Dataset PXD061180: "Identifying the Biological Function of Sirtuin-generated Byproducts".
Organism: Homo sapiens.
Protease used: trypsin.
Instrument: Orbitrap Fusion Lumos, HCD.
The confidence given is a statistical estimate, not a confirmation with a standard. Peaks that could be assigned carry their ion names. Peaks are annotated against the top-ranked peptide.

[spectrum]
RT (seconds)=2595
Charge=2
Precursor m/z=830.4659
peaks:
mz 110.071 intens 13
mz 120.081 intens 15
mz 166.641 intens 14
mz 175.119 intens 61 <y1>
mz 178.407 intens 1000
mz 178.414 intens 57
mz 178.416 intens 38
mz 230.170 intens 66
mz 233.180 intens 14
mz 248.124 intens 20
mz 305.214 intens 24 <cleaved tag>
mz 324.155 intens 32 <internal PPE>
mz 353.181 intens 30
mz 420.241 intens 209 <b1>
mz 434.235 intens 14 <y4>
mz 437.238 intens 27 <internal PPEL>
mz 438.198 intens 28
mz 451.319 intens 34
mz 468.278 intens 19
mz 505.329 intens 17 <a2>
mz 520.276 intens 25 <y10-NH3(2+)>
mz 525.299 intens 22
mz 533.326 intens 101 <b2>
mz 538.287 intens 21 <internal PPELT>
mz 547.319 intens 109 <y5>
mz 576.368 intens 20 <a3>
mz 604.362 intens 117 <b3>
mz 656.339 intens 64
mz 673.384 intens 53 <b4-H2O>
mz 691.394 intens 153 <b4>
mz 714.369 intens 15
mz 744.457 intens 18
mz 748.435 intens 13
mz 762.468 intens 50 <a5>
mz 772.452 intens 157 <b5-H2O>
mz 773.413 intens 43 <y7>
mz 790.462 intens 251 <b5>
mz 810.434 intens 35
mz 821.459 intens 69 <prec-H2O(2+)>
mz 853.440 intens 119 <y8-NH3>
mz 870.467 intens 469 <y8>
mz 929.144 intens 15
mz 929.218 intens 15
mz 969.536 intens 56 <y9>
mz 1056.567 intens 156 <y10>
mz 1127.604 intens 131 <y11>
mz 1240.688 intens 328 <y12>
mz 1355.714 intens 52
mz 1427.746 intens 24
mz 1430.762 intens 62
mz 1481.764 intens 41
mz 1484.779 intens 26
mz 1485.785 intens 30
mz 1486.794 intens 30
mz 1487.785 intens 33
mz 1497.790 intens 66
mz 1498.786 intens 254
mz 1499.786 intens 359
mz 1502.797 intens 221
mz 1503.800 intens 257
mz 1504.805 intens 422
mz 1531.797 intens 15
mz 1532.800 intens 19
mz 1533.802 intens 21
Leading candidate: (tmtpro)-DLASVPPELTASR
How sure: very high
Modified residues: a TMTpro tag on the N-terminus
Molecular formula: C66[13C]7H123N17[15N]2O24
Taxon: Homo sapiens
Precursor neutral mass: 1658.917 Da
Order taken from the database: P7-E8, T10-S12